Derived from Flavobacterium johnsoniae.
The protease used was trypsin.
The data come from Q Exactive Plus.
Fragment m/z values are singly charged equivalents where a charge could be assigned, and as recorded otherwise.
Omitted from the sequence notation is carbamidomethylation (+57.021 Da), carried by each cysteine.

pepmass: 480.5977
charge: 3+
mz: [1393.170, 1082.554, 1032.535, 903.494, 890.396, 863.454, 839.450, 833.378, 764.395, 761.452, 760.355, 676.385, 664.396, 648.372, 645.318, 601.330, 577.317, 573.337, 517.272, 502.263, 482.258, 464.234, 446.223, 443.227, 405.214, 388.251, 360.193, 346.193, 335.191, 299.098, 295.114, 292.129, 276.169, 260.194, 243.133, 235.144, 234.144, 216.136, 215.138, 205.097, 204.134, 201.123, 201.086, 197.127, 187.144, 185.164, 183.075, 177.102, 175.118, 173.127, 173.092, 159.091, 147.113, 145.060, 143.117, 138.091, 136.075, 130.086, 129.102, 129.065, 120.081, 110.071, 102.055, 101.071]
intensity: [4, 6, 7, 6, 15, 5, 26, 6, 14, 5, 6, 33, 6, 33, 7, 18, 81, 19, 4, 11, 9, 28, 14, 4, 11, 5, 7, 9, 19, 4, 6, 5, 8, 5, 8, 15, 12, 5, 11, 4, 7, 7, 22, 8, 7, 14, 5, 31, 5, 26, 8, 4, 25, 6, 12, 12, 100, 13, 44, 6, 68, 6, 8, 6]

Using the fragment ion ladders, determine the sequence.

The precursor ion (m/z 480.5977, charge 3+) has a neutral mass of 1438.771 Da.

y series, C-terminal end first, starting from the mass of water plus a proton (19.018):
y1 147.113: +128.095 = K
y2 234.144: +87.031 = S
y3 335.191: +101.047 = T
y4 464.234: +129.043 = E
y5 577.317: +113.083 = L/I
y6 676.385: +99.068 = V
y7 839.450: +163.065 = Y
The last y ion falls 600.33 short of MH+, which corresponds to a gap, not read here

b ions in order from the N-terminus, measured from a proton (1.007):
b2 276.169: +275.162 = possibly F + K
b3 405.214: +129.045 = E
b4 502.263: +97.049 = P
b5 601.330: +99.067 = V
b6 764.395: +163.065 = Y
b7 863.454: +99.059 = V

These singly charged ions give only part of the sequence: <gap 275.162>EPVYVLETSK. I and L are not distinguished.

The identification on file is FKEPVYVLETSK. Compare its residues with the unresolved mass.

FK accounts for the 275.162 gap (calc. 275.163).
Peptide mass: 1438.771 Da (calculated).

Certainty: 99%
Fragment matches: 102.055: immonium E, 120.081: immonium F, 129.102: y1-H2O, 130.086: y1-NH3, 136.075: immonium Y, 147.113: y1, 197.127: int PV, 215.138: int LE-CO, 216.136: y2-H2O, 234.144: y2, 243.133: int LE, 276.169: b2, 335.191: y3, 360.193: int PVY, 405.214: b3, 446.223: y4-H2O, 464.234: y4, 502.263: b4, 573.337: a5, 577.317: y5, 601.330: b5, 676.385: y6, 764.395: b6, 839.450: y7, 863.454: b7